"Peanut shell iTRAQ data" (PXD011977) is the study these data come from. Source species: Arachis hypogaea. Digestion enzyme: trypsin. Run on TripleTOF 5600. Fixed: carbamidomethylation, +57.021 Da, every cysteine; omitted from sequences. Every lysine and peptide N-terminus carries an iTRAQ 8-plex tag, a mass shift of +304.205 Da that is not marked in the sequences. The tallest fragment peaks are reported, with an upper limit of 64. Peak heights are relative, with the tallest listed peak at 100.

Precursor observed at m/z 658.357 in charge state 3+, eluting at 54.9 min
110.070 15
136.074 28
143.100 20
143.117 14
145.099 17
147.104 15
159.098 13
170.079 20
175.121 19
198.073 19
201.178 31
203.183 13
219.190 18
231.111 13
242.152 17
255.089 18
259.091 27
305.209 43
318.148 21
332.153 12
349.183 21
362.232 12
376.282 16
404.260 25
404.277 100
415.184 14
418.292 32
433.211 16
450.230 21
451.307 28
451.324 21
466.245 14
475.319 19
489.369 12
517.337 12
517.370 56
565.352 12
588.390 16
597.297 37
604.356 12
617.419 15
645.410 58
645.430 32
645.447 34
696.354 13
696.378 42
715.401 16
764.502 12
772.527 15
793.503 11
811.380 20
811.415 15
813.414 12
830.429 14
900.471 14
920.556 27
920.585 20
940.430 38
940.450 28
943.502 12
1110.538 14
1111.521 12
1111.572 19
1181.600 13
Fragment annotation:
* 175.121 = y1
* 242.152 = internal AGI
* 332.153 = y3-NH3
* 349.183 = y3
* 376.282 = a1
* 404.277 = b1
* 415.184 = internal GIED
* 433.211 = y4-NH3
* 450.230 = y4
* 489.369 = a2
* 517.370 = b2
* 597.297 = y5
* 617.419 = a3
* 645.430 = b3
* 696.378 = y6
* 811.380 = y7
* 920.556 = b6
* 940.430 = y8
* 1110.538 = y10
* 1181.600 = y11
Top hit: VLQFAGIEDVFTSSR (prob. 99%)
Mods: only the fixed ones; Calculated monoisotopic mass: 1972.0572 Da; Neutral mass: 1972.049 Da; Stretches of unproven order: none